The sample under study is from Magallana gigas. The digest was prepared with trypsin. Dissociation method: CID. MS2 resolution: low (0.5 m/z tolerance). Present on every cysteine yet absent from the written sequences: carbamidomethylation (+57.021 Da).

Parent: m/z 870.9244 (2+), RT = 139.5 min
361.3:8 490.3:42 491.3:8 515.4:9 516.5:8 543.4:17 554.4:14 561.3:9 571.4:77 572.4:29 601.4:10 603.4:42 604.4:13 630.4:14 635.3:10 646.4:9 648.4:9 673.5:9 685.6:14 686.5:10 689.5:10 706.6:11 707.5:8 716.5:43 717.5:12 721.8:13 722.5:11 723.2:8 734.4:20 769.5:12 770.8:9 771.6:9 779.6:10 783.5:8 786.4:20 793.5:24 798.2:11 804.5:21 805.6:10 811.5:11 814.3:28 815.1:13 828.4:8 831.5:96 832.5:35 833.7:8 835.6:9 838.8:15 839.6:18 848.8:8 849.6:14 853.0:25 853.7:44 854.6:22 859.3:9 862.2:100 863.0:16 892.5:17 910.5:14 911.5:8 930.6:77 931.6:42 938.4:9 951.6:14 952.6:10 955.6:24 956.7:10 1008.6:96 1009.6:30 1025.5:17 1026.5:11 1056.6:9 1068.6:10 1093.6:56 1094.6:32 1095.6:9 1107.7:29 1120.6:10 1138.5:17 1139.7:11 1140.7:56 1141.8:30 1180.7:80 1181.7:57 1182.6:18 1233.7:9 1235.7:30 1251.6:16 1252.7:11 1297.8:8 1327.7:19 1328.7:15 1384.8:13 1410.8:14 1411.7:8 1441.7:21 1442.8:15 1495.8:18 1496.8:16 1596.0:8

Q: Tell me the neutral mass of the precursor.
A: Applying (m/z − 1.00728) × 2 yields 1739.834 Da.

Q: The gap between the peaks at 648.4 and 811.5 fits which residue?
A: Delta = 163.1; match: tyrosine (Y) (residue mass 163.1).

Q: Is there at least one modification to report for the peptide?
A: No, there is none to report.

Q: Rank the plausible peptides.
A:
- LGEGGFSYVDLIEDAR (high)

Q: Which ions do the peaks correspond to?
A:
y3: 361.3
y4: 490.3
y4 iso1: 491.3
b6-H2O: 543.4
b6: 561.3
y5: 603.4
y5 iso1: 604.4
b7-H2O: 630.4
b7: 648.4
y6: 716.5
y6 iso1: 717.5
a8: 783.5
b8-H2O: 793.5
b8: 811.5
y7: 831.5
y7 iso1: 832.5
prec-H2O^2+: 862.2
b9-H2O: 892.5
b9: 910.5
b9 iso1: 911.5
y8: 930.6
y8 iso1: 931.6
b10: 1025.5
b10 iso1: 1026.5
y9: 1093.6
y9 iso1: 1094.6
b11-H2O: 1120.6
y10: 1180.7
y10 iso1: 1181.7
b12-H2O: 1233.7
b12: 1251.6
b12 iso1: 1252.7
y11: 1327.7
y11 iso1: 1328.7
y12: 1384.8
y13: 1441.7
y13 iso1: 1442.8
b14: 1495.8
b14 iso1: 1496.8

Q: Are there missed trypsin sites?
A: No, none.

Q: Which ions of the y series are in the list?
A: y3, y4, y5, y6, y7, y8, y9, y10, y11, y12 and y13.

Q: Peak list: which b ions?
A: b6, b7, b8, b9, b10, b12 and b14.